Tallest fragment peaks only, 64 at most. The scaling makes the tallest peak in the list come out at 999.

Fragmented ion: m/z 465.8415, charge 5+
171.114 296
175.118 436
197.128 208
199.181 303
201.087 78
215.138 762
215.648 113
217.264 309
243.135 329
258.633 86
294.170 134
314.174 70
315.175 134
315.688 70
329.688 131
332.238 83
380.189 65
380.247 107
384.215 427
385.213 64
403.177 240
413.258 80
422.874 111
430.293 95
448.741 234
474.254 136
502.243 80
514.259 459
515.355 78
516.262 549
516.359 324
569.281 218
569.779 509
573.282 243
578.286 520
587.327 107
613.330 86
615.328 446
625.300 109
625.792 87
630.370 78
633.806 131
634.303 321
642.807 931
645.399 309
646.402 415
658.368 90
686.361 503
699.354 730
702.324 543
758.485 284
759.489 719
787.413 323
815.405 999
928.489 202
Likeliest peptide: IMRDVAEILEQMEHAEVRR
Confidence: 99%
Next best: nothing close
Modifications: none
Calculated monoisotopic mass: 2324.1729 Da
Mass error: -0.8 ppm
Share of listed intensity explained: 68%
Bonds covered: 13 of 18
From protein: Polyribonucleotide nucleotidyltransferase (pnp, Q8DWB2)
Location: 292-310
Organism: Streptococcus mutans
Residues the ladder does not order: I1-D4, A15-E16, V17-R18
Annotation: 171.114 = int(VA); 175.118 = y1; 201.087 = int(AE); 215.138 = int(EI-28); 215.648 = y3^2; 243.135 = int(EI); 258.633 = b4^2; 314.174 = int(AEI); 315.688 = y5^2; 384.215 = y6^2; 403.177 = int(MRD); 413.258 = y3-17; 430.293 = y3; 448.741 = y7^2; 502.243 = int(MRDV); 514.259 = y8^2; 516.262 = b4; 569.281 = y9-18^2; 569.779 = y9-17^2; 578.286 = y9^2; 613.330 = y5-17; 615.328 = b5; 630.370 = y5; 633.806 = y10-18^2; 634.303 = y10-17^2; 642.807 = y10^2; 658.368 = a6; 686.361 = b6; 699.354 = y11^2; 787.413 = a7; 815.405 = b7; 928.489 = b8

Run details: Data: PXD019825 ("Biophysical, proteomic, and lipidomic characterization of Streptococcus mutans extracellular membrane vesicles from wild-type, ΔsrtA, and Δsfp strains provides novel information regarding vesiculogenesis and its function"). The sample originates from Streptococcus mutans serotype C. Recorded for this sample: material: cytoplasmic membrane; medium: Terleckyj defined medium; genotype: srtA deletion. For digestion, trypsin was used. The mass spectrometer was Q Exactive HF.